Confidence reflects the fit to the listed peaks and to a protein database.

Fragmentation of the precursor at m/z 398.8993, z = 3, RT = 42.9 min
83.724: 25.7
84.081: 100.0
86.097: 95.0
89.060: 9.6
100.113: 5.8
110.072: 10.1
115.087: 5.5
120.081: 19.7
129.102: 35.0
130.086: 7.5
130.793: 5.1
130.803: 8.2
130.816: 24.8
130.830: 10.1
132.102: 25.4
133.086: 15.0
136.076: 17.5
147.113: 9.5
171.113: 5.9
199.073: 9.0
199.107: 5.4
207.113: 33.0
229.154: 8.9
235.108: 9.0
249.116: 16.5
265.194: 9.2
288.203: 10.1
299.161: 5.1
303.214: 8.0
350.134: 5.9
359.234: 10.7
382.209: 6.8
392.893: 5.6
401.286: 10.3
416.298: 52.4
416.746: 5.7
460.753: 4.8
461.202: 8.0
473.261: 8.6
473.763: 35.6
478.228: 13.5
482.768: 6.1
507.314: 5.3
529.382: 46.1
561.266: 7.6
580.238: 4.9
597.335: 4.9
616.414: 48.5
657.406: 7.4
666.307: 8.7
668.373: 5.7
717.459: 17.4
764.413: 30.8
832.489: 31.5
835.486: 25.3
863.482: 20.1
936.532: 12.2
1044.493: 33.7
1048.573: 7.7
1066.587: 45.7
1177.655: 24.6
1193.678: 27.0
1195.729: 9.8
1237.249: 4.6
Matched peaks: y1 +K at 147.113; y2 +R at 303.214; y3 +I at 416.298; y4 +L at 529.382; y4²⁺ at 265.194; y5 +S at 616.414; y6 +T at 717.459; y6²⁺ at 359.234; y7 +D at 832.489; y7²⁺ at 416.746; y9 +SF at 1066.587; b4 at 478.228; b6 +TS at 666.307; b9 +LIR at 1048.573; y1-H2O at 129.102; y1-NH3 at 130.086; b2-NH3 at 199.107; b4-NH3 at 461.202; b5-H2O at 561.266; precursor-H2O³⁺ at 392.893; internal-SF-CO at 207.113; internal-SF at 235.108; internal-SFD at 350.134; imm K-NH3 at 84.081; imm L/I at 86.097; imm F at 120.081
Assignment: KSFDTSLIRK
P(correct): 99%
Modifications: none; Chemical formula: C53H91N15O16; Protein: Renin receptor (ATP6AP2, O75787); Organism: Homo sapiens; Observed mass: 1193.676 Da; Residues whose order the peaks leave open: S2-F3

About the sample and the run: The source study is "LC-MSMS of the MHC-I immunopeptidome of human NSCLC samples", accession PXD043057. Species: Homo sapiens. Experimental condition: material: lung tumor tissue; clinical group: non-small cell lung carcinoma; extract: MHC class I immunoprecipitation (W6/32), eluted peptides. No protease step here; the peptides were measured undigested. The instrument used was orbitrap.